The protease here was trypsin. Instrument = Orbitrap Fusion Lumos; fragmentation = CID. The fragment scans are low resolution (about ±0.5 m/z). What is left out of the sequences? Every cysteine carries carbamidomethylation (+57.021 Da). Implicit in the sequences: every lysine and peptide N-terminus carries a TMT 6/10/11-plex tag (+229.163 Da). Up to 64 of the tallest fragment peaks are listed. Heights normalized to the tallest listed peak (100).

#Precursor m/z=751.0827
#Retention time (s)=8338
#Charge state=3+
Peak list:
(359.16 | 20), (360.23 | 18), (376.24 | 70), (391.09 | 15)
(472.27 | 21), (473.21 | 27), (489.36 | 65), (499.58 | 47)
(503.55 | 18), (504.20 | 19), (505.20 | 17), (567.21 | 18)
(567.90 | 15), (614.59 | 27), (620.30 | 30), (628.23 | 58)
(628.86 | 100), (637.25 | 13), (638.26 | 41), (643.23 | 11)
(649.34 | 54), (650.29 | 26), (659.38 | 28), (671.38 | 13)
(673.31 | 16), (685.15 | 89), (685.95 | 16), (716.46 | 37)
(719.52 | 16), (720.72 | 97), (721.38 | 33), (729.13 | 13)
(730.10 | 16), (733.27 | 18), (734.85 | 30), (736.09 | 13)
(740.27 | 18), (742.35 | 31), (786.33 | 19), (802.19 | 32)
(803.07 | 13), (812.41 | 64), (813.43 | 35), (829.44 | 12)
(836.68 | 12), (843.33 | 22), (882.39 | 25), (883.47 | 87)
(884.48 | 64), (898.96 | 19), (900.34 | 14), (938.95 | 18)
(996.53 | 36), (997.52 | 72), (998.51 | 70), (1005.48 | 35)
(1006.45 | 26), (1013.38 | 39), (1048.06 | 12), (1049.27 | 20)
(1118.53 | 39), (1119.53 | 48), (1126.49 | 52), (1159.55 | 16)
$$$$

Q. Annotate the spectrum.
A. 376.24 [y1], 472.27 [y2-NH3], 489.36 [y2], 503.55 [b7 2+], 567.21 [y7 2+], 628.23 [b9 2+], 649.34 [y3 or b4], 685.15 [b10 2+], 720.72 [b11 2+], 802.19 [y11 2+ or b12 2+], 812.41 [y4], 813.43 [y4 iso1], 882.39 [b13 2+], 883.47 [y5], 884.48 [y5 iso1], 938.95 [b14 2+], 996.53 [y6], 1005.48 [b7], 1006.45 [b7 iso1], 1118.53 [b8]

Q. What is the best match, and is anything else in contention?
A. YGAQINELHLAYCLK
Probability: 99%

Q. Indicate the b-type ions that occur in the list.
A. b7, b8, b9, b10, b11, b13 and b14.

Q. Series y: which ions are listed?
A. y1, y2, y4, y5, y6 and y7.

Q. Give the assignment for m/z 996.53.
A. The peak at m/z 996.53 is assigned to y6, which represents the last 6 residues (LAYCLK), charge 1+.